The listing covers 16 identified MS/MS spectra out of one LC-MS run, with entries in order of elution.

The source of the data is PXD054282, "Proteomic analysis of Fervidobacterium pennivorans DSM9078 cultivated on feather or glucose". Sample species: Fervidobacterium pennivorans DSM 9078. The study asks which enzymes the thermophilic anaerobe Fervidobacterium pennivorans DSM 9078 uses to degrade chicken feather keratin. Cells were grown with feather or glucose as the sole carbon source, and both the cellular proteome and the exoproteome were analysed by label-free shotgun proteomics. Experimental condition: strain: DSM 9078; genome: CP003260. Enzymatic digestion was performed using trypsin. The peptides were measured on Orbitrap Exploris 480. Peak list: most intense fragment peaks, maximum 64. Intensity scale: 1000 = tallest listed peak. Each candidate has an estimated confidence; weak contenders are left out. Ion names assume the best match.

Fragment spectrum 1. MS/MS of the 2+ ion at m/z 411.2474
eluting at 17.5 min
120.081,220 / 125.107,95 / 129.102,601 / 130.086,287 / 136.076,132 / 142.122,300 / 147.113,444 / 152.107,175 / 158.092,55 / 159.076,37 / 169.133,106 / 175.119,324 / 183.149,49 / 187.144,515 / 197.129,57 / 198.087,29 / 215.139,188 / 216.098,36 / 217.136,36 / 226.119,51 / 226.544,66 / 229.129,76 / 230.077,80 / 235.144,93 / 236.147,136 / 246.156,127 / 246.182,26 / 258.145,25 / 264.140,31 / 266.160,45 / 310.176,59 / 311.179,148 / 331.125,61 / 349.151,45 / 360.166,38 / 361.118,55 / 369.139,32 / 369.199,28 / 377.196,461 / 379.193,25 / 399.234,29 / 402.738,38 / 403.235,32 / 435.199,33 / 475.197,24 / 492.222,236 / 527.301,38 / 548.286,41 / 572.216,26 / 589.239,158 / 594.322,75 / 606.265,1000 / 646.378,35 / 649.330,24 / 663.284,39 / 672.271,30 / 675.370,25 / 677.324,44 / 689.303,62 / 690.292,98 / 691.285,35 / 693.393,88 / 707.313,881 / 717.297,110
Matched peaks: [(120.08, "immonium F"), (129.10, "y1-H2O"), (130.09, "y1-NH3"), (147.11, "y1"), (246.18, "y2"), (402.74, "precursor-NH3^2"), (594.32, "y5"), (675.37, "b6"), (693.39, "y6")]
Best candidate: KVNSFVK (good, 90%)
Another precursor seems to contribute: LTNDMAR/2 at m/z 410.70, with y1 175.12, b2 215.14, y2 246.16, y3 377.20, y4 492.22, y5 606.27, y6 707.31

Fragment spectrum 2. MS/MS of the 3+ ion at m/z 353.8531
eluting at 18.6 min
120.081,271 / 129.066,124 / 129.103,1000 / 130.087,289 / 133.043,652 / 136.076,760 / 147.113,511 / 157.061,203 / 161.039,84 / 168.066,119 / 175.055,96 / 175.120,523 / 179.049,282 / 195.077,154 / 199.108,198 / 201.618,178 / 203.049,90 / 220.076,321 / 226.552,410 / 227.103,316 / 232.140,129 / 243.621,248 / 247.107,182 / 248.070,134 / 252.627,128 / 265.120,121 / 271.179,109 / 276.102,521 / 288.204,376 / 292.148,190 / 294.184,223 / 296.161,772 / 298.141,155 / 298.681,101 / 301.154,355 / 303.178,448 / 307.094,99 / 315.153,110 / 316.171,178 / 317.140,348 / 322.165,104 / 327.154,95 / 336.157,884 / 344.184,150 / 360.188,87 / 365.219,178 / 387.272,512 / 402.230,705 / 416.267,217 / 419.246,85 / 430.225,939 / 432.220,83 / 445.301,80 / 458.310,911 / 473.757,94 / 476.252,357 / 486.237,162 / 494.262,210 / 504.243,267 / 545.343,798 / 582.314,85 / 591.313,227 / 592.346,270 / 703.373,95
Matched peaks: [(136.08, "immonium Y"), (175.12, "y1"), (271.18, "y2-NH3"), (288.20, "y2"), (360.19, "y5^2"), (419.25, "y3"), (582.31, "y4")]
Best candidate: KPDHYMLR (good, 90%)

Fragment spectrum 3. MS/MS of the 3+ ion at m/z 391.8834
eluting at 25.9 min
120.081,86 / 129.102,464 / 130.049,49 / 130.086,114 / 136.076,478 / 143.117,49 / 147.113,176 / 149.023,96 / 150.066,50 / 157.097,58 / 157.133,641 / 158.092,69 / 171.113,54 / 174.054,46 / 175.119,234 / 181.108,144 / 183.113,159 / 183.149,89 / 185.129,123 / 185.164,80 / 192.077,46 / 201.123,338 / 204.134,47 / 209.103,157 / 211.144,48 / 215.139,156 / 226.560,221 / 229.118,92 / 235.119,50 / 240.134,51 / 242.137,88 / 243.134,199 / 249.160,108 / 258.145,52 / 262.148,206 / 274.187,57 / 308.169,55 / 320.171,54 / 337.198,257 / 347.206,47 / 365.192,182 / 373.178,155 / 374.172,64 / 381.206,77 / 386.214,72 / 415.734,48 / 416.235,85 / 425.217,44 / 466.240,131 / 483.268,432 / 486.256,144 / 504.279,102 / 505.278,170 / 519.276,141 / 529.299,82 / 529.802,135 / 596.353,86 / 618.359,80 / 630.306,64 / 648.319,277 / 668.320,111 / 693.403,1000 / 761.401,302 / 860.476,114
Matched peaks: [(129.10, "y1-H2O"), (130.09, "y1-NH3"), (147.11, "y1"), (157.13, "a2"), (185.13, "b2"), (373.18, "y3-H2O"), (381.21, "y6^2"), (386.21, "precursor-NH3^3"), (486.26, "y8-H2O^2"), (519.28, "y4"), (630.31, "y5-H2O"), (648.32, "y5"), (761.40, "y6"), (860.48, "y7")]
Best candidate: ALEVIEKEDK (firm, 99%)

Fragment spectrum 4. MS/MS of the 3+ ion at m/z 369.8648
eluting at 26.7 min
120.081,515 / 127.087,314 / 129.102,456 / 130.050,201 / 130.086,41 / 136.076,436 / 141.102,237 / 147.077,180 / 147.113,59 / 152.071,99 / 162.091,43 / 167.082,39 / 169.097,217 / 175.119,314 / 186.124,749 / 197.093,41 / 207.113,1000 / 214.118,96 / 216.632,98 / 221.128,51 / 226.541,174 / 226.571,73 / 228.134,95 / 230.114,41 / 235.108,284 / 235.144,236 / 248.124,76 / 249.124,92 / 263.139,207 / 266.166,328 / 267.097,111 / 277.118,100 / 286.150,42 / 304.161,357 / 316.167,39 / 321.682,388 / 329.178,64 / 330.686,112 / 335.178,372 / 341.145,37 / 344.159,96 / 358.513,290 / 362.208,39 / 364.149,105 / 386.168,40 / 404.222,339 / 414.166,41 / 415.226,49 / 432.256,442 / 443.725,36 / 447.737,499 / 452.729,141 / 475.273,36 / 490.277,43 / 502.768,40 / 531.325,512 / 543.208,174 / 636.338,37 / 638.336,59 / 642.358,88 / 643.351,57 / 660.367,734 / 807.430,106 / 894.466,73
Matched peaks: [(120.08, "immonium F"), (175.12, "y1"), (186.12, "a2"), (197.09, "b2-NH3"), (207.11, "internal SF-CO"), (214.12, "b2"), (216.63, "y3^2"), (235.11, "internal SF"), (249.12, "internal FE-CO"), (266.17, "y4^2"), (277.12, "internal FE"), (286.15, "y2-H2O"), (304.16, "y2"), (321.68, "y5-H2O^2"), (330.69, "y5^2"), (364.15, "internal SFE"), (404.22, "y6^2"), (415.23, "y3-NH3"), (432.26, "y3"), (447.74, "y7^2"), (531.33, "y4"), (642.36, "y5-H2O"), (660.37, "y5"), (807.43, "y6"), (894.47, "y7")]
Best candidate: NVSFEVKER (firm, 99%)

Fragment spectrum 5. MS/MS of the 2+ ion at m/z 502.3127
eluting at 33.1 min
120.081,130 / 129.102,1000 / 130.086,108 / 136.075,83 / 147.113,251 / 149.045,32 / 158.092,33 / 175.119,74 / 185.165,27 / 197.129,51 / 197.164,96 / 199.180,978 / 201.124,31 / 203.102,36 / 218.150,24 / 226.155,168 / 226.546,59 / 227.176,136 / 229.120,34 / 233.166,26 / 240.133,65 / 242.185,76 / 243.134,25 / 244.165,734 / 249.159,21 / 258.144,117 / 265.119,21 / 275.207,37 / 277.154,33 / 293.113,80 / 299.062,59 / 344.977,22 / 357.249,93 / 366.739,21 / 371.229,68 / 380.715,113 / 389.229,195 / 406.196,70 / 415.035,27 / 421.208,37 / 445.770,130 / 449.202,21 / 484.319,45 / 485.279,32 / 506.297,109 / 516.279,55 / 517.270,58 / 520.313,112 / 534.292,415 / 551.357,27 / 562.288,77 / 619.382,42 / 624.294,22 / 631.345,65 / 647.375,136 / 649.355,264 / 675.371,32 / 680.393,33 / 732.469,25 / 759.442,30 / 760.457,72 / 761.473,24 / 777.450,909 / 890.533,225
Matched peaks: [(129.10, "y1-H2O"), (130.09, "y1-NH3"), (136.08, "immonium Y"), (147.11, "y1"), (199.18, "a2"), (226.16, "y2-H2O"), (227.18, "b2"), (240.13, "internal KE-H2O"), (242.19, "internal IK"), (244.17, "y2"), (249.16, "internal YL-CO"), (258.14, "internal KE"), (265.12, "internal EY-CO"), (277.15, "internal YL"), (293.11, "internal EY"), (357.25, "y3"), (371.23, "internal IKE"), (380.72, "y6-NH3^2"), (389.23, "y6^2"), (406.20, "internal EYL"), (421.21, "internal KEY"), (445.77, "y7^2"), (520.31, "y4"), (534.29, "internal IKEY"), (619.38, "a5"), (631.35, "y5-H2O"), (647.38, "b5"), (649.36, "y5"), (732.47, "a6"), (759.44, "y6-H2O"), (760.46, "b6"), (777.45, "y6"), (890.53, "y7")]
Best candidate: IIKEYLPK (firm, 99%)

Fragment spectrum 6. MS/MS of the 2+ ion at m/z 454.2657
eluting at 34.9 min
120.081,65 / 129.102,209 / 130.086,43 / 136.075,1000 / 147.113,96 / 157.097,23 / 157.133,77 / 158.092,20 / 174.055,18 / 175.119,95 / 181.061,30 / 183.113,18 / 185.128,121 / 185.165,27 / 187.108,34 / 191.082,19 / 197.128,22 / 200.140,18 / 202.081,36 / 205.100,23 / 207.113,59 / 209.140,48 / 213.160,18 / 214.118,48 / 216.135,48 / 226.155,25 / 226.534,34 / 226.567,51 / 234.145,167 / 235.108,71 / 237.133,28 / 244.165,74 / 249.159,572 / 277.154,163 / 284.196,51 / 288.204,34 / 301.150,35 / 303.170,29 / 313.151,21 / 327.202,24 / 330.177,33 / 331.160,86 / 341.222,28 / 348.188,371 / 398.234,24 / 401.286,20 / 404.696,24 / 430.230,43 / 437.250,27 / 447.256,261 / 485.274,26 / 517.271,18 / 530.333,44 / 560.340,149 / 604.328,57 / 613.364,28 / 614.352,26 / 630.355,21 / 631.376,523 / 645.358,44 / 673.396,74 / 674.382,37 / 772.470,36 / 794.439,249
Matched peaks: [(129.10, "y1-H2O"), (130.09, "y1-NH3"), (136.08, "immonium Y"), (147.11, "y1"), (157.13, "internal AI-CO"), (185.13, "internal AI"), (185.17, "internal IV-CO"), (202.08, "internal NS"), (207.11, "internal YA-CO"), (213.16, "internal IV"), (214.12, "internal VN"), (216.14, "y2-H2O"), (234.15, "y2"), (235.11, "internal YA"), (249.16, "a2"), (277.15, "b2"), (284.20, "internal AIV"), (301.15, "internal VNS"), (327.20, "internal IVN"), (330.18, "b3-H2O"), (331.16, "y3-NH3"), (348.19, "b3"), (430.23, "y4-NH3"), (447.26, "y4"), (560.34, "b5"), (613.36, "y6-H2O"), (614.35, "y6-NH3"), (631.38, "y6"), (674.38, "b6"), (794.44, "y7")]
Best candidate: IYAIVNSK (firm, 99%)

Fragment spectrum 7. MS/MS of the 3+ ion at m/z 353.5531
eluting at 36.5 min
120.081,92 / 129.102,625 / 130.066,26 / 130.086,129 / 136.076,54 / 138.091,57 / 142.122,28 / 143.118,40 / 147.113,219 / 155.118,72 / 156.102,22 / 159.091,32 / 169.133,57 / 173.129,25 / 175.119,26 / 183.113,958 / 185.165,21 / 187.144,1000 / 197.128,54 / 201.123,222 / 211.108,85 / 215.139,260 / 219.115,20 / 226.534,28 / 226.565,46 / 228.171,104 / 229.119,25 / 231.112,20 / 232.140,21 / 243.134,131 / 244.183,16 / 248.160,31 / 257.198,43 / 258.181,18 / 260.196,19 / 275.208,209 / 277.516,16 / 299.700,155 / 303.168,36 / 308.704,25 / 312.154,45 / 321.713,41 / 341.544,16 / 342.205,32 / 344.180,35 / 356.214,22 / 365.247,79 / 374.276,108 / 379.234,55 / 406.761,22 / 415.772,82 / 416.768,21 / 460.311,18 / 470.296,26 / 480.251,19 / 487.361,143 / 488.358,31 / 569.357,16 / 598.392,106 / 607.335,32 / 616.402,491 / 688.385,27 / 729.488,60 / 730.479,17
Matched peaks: [(129.10, "y1-H2O"), (130.09, "y1-NH3"), (147.11, "y1"), (201.12, "a2"), (211.11, "b2-H2O"), (229.12, "b2"), (244.18, "y4^2"), (257.20, "y2-H2O"), (258.18, "y2-NH3"), (275.21, "y2"), (277.52, "y7^3"), (299.70, "y5-H2O^2"), (308.70, "y5^2"), (312.15, "b3-H2O"), (342.21, "internal ELV"), (344.18, "internal TIE"), (365.25, "y6^2"), (374.28, "y3"), (406.76, "y7-H2O^2"), (415.77, "y7^2"), (470.30, "internal ELVK"), (487.36, "y4"), (598.39, "y5-H2O"), (616.40, "y5"), (729.49, "y6")]
Best candidate: EVTIELVKK (firm, 99%)

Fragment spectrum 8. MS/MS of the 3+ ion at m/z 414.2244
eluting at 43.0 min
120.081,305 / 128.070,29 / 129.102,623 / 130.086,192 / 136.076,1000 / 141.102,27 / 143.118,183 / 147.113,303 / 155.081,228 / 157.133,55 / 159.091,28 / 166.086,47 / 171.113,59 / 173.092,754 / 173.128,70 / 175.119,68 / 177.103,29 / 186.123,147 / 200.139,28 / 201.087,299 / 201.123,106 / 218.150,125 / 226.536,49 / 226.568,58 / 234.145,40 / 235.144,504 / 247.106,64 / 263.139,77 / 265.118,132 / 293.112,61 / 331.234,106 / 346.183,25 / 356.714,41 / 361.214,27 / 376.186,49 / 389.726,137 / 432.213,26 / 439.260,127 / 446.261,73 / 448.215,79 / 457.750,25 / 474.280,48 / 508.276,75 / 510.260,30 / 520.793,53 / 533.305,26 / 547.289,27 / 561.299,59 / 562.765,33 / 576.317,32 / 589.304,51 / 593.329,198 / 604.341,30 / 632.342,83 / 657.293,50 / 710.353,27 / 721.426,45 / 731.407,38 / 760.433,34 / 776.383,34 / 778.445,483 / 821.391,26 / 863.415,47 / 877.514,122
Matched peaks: [(120.08, "immonium F"), (129.10, "y1-H2O"), (130.09, "y1-NH3"), (136.08, "immonium Y"), (147.11, "y1"), (173.09, "a2"), (186.12, "internal GK"), (200.14, "y2-H2O"), (201.09, "b2"), (201.12, "y2-NH3"), (218.15, "y2"), (235.14, "internal YV-CO"), (263.14, "internal YV"), (265.12, "internal EY-CO"), (293.11, "internal EY"), (331.23, "y3"), (361.21, "y6^2"), (376.19, "internal FDL"), (389.73, "y7^2"), (439.26, "y8^2"), (446.26, "y4"), (448.22, "internal GKFD"), (520.79, "y9^2"), (593.33, "y5"), (721.43, "y6"), (760.43, "y7-H2O"), (778.45, "y7"), (877.51, "y8")]
Best candidate: AEYVGKFDLAK (firm, 99%)

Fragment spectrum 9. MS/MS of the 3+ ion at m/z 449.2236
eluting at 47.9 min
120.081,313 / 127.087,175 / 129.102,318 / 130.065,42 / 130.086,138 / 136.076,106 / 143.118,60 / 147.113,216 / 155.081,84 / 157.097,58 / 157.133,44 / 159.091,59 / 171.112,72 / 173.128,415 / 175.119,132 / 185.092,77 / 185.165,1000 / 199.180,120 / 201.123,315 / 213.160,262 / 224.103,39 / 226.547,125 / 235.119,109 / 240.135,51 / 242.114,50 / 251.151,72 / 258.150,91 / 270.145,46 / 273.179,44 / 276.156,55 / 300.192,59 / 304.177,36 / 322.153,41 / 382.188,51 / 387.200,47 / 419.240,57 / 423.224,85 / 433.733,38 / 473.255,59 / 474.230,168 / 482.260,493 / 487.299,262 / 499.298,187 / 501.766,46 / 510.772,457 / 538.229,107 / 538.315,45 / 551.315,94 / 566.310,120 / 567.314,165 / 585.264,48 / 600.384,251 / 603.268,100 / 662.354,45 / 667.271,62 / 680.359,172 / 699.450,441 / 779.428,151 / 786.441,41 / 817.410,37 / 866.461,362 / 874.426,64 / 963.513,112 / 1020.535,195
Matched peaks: [(120.08, "immonium F"), (175.12, "y1"), (322.15, "y2"), (382.19, "b3"), (387.20, "y3-CH4SO"), (474.23, "y8-NH3^2"), (538.23, "y4"), (538.32, "a5"), (566.31, "b5"), (603.27, "y5-CH4SO"), (667.27, "y5")]
Best candidate: FPHLAIESEM[Oxidation]R (good, 90%)
Another precursor seems to contribute: VILGPSVEKFEK/3 at m/z 449.26, with y1 147.11, b2 213.16, y2 276.16, y3 423.22, y4 551.32, y5 680.36, y6 779.43, y7 866.46, y8 963.51, y9 1020.54

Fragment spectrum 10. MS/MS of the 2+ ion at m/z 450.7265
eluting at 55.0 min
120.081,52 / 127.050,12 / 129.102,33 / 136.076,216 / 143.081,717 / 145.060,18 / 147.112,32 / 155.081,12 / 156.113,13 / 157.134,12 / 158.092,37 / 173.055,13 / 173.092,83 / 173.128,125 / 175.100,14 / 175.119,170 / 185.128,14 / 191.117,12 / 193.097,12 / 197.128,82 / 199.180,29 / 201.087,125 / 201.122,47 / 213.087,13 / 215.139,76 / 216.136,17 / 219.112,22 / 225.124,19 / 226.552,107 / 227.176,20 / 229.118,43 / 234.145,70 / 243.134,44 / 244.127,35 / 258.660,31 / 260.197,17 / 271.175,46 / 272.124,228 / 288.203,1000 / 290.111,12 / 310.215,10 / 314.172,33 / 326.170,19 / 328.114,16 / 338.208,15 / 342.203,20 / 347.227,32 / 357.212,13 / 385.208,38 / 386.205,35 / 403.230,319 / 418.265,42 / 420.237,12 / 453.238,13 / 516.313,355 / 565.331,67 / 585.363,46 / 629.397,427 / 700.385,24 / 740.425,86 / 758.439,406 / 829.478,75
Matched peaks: [(120.08, "immonium F"), (129.10, "y1-H2O"), (136.08, "immonium Y"), (145.06, "a2"), (147.11, "y1"), (173.06, "b2"), (201.12, "y4-NH3^2"), (216.14, "y2-H2O"), (234.15, "y2"), (347.23, "y3"), (418.27, "y4"), (565.33, "y5")]
Best candidate: DGYFALSK (good, 90%)
Another precursor seems to contribute: AAELIDLR/2 at m/z 450.76, with b2 143.08, y1 175.12, b3 272.12, y2 288.20, b4 385.21, y3 403.23, y4 516.31, y5 629.40, y6 758.44, y7 829.48

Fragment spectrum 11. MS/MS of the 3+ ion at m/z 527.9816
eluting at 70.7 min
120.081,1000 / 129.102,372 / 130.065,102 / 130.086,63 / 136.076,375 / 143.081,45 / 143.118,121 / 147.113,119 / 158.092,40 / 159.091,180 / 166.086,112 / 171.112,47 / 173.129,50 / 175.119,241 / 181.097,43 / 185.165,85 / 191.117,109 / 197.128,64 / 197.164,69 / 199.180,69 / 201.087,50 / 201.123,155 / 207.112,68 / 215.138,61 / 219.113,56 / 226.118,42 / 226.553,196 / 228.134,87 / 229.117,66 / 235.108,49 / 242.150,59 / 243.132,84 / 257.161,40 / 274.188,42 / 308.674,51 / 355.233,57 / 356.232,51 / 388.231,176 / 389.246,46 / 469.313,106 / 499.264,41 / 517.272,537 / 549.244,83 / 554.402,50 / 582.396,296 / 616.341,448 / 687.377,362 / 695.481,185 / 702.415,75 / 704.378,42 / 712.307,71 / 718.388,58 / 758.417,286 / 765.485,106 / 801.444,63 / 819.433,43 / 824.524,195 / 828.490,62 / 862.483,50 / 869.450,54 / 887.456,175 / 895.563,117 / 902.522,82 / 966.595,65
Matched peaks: [(143.08, "internal AA"), (143.12, "internal AV-CO"), (158.09, "y1-NH3"), (171.11, "internal AV"), (175.12, "y1"), (201.09, "internal EA"), (201.12, "internal VE-CO"), (215.14, "internal IE-CO"), (228.13, "internal VQ"), (229.12, "internal VE"), (242.15, "internal QL"), (243.13, "internal IE"), (257.16, "y2-NH3"), (274.19, "y2"), (308.67, "y5^2"), (355.23, "internal QLL"), (356.23, "b3"), (388.23, "y3"), (469.31, "b4"), (499.26, "y4-H2O"), (517.27, "y4"), (554.40, "a5"), (582.40, "b5"), (616.34, "y5"), (687.38, "y6"), (695.48, "b6"), (758.42, "y7"), (824.52, "b7"), (869.45, "y8-H2O"), (887.46, "y8"), (895.56, "b8"), (966.60, "b9")]
Best candidate: KVQLLIEAAVENVR (firm, 99%)

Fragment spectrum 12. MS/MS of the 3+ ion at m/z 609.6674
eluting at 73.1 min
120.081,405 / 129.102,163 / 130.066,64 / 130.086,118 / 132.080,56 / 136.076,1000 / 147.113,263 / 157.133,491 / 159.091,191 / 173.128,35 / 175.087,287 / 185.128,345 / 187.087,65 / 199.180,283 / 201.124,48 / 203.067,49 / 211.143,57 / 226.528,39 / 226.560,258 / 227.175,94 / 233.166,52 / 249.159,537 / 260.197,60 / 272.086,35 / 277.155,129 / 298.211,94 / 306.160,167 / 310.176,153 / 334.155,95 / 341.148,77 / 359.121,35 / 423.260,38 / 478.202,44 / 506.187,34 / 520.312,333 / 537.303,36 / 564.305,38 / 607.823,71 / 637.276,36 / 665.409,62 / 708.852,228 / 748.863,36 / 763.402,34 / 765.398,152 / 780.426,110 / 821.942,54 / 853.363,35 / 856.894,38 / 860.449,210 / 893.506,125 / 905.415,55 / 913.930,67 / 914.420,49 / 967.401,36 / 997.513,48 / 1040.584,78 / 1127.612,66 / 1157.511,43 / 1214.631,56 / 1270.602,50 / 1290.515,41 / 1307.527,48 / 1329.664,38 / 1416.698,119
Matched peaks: [(120.08, "immonium F"), (129.10, "y1-H2O"), (130.09, "y1-NH3"), (136.08, "immonium Y"), (147.11, "y1"), (157.13, "a2"), (173.13, "internal IS-CO"), (185.13, "b2"), (199.18, "internal LI-CO"), (201.12, "internal IS"), (203.07, "internal SD"), (227.18, "internal LI"), (249.16, "internal YI-CO"), (260.20, "y2"), (277.16, "internal YI"), (298.21, "b3"), (423.26, "y3"), (537.30, "y4"), (564.31, "y9^2"), (607.82, "y10^2"), (708.85, "y12^2"), (763.40, "y6-NH3"), (765.40, "y13^2"), (780.43, "y6"), (821.94, "y14^2"), (893.51, "y7"), (1040.58, "y8"), (1127.61, "y9"), (1214.63, "y10"), (1329.66, "y11"), (1416.70, "y12")]
Best candidate: ALIISDSSFIDKNYIK (firm, 99%)

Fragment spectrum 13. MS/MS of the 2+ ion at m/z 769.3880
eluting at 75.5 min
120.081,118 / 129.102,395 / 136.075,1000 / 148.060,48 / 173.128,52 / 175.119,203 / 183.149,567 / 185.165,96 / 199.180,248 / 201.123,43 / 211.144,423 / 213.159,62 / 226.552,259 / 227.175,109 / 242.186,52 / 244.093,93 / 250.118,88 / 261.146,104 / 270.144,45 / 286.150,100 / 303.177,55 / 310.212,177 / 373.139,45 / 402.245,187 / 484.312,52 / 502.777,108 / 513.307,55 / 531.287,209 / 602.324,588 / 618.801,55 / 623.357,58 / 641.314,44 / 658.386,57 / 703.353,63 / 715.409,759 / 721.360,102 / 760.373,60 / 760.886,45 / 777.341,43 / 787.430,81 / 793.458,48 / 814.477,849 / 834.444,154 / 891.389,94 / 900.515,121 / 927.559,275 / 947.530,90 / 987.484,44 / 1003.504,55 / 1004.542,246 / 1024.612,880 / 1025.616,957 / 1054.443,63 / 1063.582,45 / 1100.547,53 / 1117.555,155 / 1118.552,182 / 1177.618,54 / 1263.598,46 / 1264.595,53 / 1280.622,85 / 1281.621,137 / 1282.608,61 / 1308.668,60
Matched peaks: [(136.08, "immonium Y"), (175.12, "y1"), (513.31, "y4-NH3"), (658.39, "y6"), (760.37, "precursor-H2O^2"), (787.43, "y7"), (900.52, "y8"), (1063.58, "y9"), (1177.62, "y10"), (1308.67, "y11")]
Best candidate: QTMNYLEAGIELR (firm, 99%)
Another precursor seems to contribute: ILKEFNEENYPIVIAEVQR/3 at m/z 768.74, with b2 227.18, y2 303.18, y3 402.25, b4 484.31, y4 531.29, y5 602.32, y6 715.41, y7 814.48, y8 927.56, b8 1003.50, y9 1024.61, b9 1117.56, b10 1280.62

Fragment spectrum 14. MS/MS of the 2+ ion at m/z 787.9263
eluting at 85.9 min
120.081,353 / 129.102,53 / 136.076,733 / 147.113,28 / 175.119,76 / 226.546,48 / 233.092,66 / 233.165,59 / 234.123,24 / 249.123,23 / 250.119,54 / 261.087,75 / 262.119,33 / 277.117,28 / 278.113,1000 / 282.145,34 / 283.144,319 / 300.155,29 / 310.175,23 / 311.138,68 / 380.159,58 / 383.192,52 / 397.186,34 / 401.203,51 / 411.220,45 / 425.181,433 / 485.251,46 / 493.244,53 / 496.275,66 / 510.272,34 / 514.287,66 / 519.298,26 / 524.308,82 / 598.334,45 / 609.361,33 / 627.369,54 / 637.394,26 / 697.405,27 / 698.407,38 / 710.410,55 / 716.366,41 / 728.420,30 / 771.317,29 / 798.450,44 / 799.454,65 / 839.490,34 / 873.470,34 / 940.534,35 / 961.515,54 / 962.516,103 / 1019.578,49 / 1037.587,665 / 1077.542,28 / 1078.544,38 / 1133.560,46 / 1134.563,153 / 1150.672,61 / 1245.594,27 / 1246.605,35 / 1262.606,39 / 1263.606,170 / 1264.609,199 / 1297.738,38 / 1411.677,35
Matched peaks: [(120.08, "immonium F"), (129.10, "y1-H2O"), (136.08, "immonium Y"), (147.11, "y1"), (234.12, "internal NF-CO"), (250.12, "a2"), (261.09, "b2-NH3"), (262.12, "internal NF"), (278.11, "b2"), (282.15, "internal PTT-H2O"), (300.16, "internal PTT"), (310.18, "y2"), (397.19, "a3"), (401.20, "internal PTTT"), (411.22, "y3"), (425.18, "b3"), (514.29, "internal PTTTI"), (519.30, "y9^2"), (524.31, "y4"), (627.37, "internal PTTTIL"), (637.39, "y5"), (839.49, "y7"), (940.53, "y8"), (1019.58, "y9-H2O"), (1037.59, "y9"), (1150.67, "y10"), (1297.74, "y11")]
Best candidate: YNFIPTTTILTYK (firm, 99%)
Another precursor seems to contribute: YFEGDYTVIYFR/2 at m/z 786.87, with y1 175.12, b2 311.14, y3 485.25, y4 598.33, y5 697.41, y6 798.45, y7 961.52, y9 1133.56, y10 1262.61

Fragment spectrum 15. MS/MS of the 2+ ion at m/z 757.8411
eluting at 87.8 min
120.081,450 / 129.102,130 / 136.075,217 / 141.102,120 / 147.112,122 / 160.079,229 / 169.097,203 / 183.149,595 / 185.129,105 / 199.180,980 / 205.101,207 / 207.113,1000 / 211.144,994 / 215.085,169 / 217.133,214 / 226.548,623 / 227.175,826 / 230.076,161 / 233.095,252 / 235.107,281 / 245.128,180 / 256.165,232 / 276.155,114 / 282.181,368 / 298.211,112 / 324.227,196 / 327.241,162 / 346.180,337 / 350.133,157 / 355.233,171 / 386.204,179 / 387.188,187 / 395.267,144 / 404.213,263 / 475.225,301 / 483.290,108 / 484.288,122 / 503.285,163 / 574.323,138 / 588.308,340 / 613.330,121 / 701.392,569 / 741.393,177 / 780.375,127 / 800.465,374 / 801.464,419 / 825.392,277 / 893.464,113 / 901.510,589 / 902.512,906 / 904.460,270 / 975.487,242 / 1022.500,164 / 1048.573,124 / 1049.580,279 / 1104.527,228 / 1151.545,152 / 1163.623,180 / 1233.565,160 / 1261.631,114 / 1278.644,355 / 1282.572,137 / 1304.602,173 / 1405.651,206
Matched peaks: [(120.08, "immonium F"), (129.10, "y1-H2O"), (147.11, "y1"), (205.10, "a2"), (215.09, "b2-H2O"), (233.10, "b2"), (276.16, "y2"), (780.38, "y6"), (893.46, "y7"), (1022.50, "y8"), (1151.55, "y9"), (1282.57, "y10")]
Best candidate: MTMEEIDEFIEK (good, 90%)
Another precursor seems to contribute: ILAPIIPFTAEEAYQESHLK/3 at m/z 757.41, with b2 227.18, b3 298.21, b4 395.27, y4 484.29, y5 613.33, y8 975.49, y9 1104.53, y10 1233.57, y11 1304.60, y12 1405.65

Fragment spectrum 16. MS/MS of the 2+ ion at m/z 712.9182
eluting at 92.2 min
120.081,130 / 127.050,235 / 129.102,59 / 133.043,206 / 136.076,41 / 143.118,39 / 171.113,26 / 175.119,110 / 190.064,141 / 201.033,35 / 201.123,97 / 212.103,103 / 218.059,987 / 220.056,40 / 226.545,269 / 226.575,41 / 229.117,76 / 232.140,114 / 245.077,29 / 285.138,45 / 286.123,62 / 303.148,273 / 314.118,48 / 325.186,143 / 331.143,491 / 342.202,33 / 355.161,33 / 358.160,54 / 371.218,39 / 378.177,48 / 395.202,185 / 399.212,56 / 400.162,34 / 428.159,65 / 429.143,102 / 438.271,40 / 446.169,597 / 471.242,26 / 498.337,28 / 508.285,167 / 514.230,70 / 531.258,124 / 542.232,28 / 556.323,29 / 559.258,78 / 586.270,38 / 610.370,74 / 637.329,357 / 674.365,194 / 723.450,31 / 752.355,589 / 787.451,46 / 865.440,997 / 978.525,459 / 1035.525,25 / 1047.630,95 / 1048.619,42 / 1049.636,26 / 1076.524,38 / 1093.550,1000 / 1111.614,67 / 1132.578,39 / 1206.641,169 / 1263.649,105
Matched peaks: [(175.12, "y1"), (201.12, "b2"), (556.32, "y10^2"), (610.37, "y6-CH4SO"), (674.37, "y6"), (723.45, "y7-CH4SO"), (787.45, "y7"), (1047.63, "y10-CH4SO"), (1111.61, "y10")]
Best candidate: ISIPNILPAIAM[Oxidation]R (good, 90%)
Another precursor seems to contribute: C[Carbamidomethyl]GIDIIDEIYGR/2 at m/z 712.35, with b2 218.06, y2 232.14, b3 331.14, y3 395.20, b4 446.17, y4 508.29, b5 559.26, y5 637.33, y6 752.36, y7 865.44, y8 978.53, y9 1093.55, y10 1206.64